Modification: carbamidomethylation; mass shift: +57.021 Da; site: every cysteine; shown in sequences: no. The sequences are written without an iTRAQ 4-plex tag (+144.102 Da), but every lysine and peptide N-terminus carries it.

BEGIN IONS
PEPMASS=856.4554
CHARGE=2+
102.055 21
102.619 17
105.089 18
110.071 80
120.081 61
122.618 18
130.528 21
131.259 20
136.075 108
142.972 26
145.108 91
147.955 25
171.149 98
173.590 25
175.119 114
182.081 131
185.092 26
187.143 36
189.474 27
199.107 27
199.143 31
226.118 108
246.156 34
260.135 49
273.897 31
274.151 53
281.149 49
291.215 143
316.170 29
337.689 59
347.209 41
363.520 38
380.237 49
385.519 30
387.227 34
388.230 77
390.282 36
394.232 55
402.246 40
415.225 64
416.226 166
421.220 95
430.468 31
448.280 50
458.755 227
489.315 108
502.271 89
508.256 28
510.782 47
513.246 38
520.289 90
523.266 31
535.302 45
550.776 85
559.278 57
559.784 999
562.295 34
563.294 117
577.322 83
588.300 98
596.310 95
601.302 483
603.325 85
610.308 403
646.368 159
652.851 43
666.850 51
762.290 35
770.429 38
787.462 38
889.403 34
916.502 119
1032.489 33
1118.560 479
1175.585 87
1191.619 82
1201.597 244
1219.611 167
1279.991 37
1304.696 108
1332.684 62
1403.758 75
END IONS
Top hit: FREPLESDTIVVY
Confidence in the match: 99%
Mods: only the fixed ones; Chemical formula: C76[13C]3H122N17[15N]O24; Calculated mass: 1710.8950 Da; Share of listed intensity explained: 59%; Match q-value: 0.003; From protein: Cilia- and flagella-associated protein 44 (Cfap44, E9Q5M6); Protein positions: 1009-1021; Species: Mus musculus; Termini: one end was not made by the enzyme
Matched peaks: imm. E = 102.055; imm. F = 120.081; imm. Y = 136.075; whole tag = 145.108; internal VV-CO = 171.149; y1 = 182.081; internal VV = 199.143; y2 = 281.149; b2 = 448.280; b6^2 = 458.755; b7^2 = 502.271; b8-H2O^2 = 550.776; b8^2 = 559.784; b3 = 577.322; b9-H2O^2 = 601.302; b9^2 = 610.308; b10^2 = 666.850; b5-NH3 = 770.429; b5 = 787.462; b6 = 916.502; b8 = 1118.560; a9 = 1191.619; b9-H2O = 1201.597; b9 = 1219.611; a10 = 1304.696; b10 = 1332.684

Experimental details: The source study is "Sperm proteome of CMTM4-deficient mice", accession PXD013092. In terms of species, the sample is from Mus musculus. Sample conditions: material: sperm; itraq mix: Cmtm4 knockout and wild type. Digest: trypsin. MS/MS acquired on Q Exactive.